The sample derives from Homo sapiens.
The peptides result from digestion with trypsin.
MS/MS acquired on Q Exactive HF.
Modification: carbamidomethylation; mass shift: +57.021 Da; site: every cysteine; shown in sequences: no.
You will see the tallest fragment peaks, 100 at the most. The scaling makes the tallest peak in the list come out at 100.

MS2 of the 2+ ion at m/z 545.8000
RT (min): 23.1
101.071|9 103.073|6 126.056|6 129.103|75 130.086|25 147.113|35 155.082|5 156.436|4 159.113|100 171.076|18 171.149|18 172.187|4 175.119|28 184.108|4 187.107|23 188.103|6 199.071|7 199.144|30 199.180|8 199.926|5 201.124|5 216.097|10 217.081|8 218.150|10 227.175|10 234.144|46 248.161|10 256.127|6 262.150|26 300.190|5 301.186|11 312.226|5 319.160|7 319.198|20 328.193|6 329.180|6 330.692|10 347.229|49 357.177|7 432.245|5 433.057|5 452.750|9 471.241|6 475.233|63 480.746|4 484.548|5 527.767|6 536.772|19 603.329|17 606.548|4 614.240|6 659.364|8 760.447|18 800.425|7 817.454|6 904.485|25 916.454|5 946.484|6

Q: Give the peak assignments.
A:
y1-H2O: 129.10
y1-NH3: 130.09
y1: 147.11
a2: 159.11
b2: 187.11
y2-NH3: 201.12
y2: 218.15
b3-H2O: 256.13
b4-H2O: 357.18
y8²⁺: 452.75
y4: 475.23
y5: 603.33
y7: 817.45
y8: 904.49

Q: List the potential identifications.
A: SVSTLKPCAK
Assignment confidence: very strong